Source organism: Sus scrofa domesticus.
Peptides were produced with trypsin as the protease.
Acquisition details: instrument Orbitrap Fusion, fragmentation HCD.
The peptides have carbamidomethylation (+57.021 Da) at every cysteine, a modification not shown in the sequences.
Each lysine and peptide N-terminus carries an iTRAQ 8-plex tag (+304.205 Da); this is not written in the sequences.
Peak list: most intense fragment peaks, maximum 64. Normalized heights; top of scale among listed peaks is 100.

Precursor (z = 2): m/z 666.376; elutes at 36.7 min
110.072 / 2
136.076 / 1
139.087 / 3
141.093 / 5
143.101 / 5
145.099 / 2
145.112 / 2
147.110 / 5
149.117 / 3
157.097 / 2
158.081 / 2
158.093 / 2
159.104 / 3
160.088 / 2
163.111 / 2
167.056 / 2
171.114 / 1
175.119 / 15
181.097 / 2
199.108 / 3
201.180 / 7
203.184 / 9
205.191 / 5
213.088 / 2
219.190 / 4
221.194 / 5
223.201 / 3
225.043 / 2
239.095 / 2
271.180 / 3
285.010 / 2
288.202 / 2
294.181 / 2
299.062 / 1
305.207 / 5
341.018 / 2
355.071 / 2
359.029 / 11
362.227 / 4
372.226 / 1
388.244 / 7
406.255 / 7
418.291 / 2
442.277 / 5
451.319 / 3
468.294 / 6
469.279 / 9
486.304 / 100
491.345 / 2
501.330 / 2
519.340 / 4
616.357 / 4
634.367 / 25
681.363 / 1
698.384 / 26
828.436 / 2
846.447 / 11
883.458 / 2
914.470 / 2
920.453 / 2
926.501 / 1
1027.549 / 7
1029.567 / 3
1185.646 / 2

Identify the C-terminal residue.
R = arginine.

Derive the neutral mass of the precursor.
Using (m/z − 1.00728) × 2, the mass is 1330.737 Da.

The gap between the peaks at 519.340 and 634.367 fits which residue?
The spacing of 115.027 matches aspartate (D), whose residue mass is 115.027.

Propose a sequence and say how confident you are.
TLDPDPTIR
Certainty: 0.98

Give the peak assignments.
m/z 175.119: y1
m/z 288.202: y2
m/z 486.304: y4
m/z 698.384: y6
m/z 926.501: y8
m/z 406.255: b1
m/z 519.340: b2
m/z 634.367: b3
m/z 846.447: b5
m/z 158.093: y1-17
m/z 271.180: y2-17
m/z 372.226: y3-17
m/z 468.294: y4-18
m/z 469.279: y4-17
m/z 681.363: y6-17
m/z 501.330: b2-18
m/z 616.357: b3-18
m/z 828.436: b5-18
m/z 491.345: a2
m/z 171.114: internal PT-28
m/z 181.097: internal PT-18
m/z 199.108: internal PT
m/z 213.088: internal DP

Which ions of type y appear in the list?
y1, y2, y4, y6 and y8.

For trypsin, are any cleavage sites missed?
Missed cleavages: none.

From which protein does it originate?
Exportin-2 (CSE1L, A0A0B8RZM8), residues 18 to 26.